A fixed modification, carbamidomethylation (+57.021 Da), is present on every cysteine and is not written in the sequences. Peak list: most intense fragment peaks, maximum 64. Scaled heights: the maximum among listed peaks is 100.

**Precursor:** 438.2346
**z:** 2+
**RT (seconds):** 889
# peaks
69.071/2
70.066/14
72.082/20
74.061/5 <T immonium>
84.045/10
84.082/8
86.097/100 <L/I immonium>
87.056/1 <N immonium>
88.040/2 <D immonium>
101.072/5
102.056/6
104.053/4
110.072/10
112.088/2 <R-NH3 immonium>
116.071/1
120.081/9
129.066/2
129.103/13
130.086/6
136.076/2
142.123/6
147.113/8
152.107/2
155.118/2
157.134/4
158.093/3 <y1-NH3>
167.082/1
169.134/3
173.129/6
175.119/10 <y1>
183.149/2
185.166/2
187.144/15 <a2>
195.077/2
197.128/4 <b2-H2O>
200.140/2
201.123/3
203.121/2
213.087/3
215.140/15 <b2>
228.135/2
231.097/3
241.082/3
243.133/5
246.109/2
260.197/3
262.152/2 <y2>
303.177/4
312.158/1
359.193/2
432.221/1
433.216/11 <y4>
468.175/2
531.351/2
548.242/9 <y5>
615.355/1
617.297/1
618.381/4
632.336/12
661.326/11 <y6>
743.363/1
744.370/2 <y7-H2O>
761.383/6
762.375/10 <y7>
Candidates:
#1 LTLDNGSR, 0.99
Mods: none
Monoisotopic mass: 874.4508 Da
Precursor error: +4.3 ppm
Matched intensity: 48%
Bonds covered: 6 of 7

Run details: Proteins were proteolysed with trypsin. For these spectra the fragmentation method was HCD.